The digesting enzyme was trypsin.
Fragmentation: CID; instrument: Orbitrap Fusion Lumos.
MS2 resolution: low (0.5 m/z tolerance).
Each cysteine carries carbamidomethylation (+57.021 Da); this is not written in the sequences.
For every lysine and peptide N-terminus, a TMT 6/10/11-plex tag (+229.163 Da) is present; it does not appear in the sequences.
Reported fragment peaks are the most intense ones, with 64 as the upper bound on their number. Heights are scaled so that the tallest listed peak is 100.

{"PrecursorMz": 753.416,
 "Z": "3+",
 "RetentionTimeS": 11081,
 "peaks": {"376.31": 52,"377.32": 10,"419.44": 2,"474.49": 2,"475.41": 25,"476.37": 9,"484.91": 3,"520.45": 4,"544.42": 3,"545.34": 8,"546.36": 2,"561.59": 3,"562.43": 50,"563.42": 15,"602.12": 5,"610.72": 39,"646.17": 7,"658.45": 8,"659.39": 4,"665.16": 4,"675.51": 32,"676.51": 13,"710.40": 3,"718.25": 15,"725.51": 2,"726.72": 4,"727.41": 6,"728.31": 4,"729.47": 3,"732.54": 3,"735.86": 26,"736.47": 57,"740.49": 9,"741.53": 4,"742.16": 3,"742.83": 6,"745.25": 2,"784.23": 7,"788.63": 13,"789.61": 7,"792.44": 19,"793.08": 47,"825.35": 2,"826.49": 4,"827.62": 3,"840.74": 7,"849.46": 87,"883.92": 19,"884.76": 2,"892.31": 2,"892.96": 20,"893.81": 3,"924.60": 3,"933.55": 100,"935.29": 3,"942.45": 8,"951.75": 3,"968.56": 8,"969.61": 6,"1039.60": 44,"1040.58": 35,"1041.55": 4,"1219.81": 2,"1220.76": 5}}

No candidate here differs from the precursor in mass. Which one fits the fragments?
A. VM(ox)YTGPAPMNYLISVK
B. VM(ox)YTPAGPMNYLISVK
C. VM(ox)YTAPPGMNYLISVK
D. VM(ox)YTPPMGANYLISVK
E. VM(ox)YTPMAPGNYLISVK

E, that is, VM(ox)YTPMAPGNYLISVK.

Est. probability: 95%
Alternative assignments: VMYTPM(ox)APGNYLISVK (confidence 5%)
Peaks accounted for for the leading candidate:
  376.31 y1
  475.41 y2
  562.43 y3
  675.51 y4
  788.63 y5
  951.75 y6
  1219.81 y9
  610.72 y9++
  740.49 b4
  968.56 b6
  1039.60 b7
  735.86 b11++
  792.44 b12++
  942.45 b15++
  544.42 y3-H2O
  545.34 y3-NH3
  658.45 y4-NH3
  377.32 y1 M+1
  546.36 y3-NH3 M+1
  563.42 y3 M+1
  659.39 y4-NH3 M+1
  676.51 y4 M+1
  741.53 b4 M+1
  789.61 y5 M+1
  969.61 b6 M+1
  1040.58 b7 M+1